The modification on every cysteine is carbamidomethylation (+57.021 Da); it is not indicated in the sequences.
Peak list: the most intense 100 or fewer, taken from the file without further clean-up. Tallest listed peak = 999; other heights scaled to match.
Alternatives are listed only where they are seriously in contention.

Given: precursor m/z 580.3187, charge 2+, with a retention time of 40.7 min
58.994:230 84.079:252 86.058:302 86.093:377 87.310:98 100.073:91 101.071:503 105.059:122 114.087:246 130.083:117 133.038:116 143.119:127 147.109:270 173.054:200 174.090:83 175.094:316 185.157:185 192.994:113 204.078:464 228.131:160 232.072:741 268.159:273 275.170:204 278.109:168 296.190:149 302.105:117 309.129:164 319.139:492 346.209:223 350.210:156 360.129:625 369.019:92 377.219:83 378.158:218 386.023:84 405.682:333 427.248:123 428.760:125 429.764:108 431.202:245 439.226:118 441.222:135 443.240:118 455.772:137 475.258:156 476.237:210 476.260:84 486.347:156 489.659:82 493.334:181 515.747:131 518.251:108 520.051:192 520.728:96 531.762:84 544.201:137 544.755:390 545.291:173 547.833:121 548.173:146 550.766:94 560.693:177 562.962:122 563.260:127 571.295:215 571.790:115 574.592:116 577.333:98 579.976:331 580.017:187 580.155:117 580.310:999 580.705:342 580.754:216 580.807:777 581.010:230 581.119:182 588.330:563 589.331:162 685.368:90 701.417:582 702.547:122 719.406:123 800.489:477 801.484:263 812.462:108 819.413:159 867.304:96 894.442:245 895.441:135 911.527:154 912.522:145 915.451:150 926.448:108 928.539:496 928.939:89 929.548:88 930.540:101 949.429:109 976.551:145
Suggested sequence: CAQVLLEAGAK
Assignment confidence: high
PTMs: only the fixed ones | Elemental formula: C49H86N14O16S | Theoretical neutral mass: 1158.6067 Da | Precursor mass error: +13.9 ppm | Bond coverage: 7 of 10 | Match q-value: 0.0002 | Order not fixed by the main ion series: C1-A2, G9-K11
Peaks accounted for:
precursor++	580.31
precursor++ 13C	580.81
b2	232.07
b3	360.13
y7	701.42
y6	588.33
imm Q	101.07
y9	928.54
y8	800.49
a2	204.08
imm L/I	86.09
imm K-NH3	84.08
y4	346.21
precursor-H2O++	571.30
y3	275.17
y6 13C	589.33
y5	475.26
y9-NH3	911.53
y9-H2O++	455.77
y1-NH3	130.08
b6	685.37
y9 13C	929.55
y5 13C	476.26

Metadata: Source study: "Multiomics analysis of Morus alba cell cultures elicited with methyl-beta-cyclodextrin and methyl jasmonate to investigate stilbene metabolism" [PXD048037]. Sample source (organism): Morus alba. Sample conditions: material: suspension culture cells; extract: total protein, phenol extraction, tryptic digest. Peptides were produced with trypsin as the protease. Recorded with CID fragmentation (instrument: 6550 iFunnel Q-TOF LC/MS).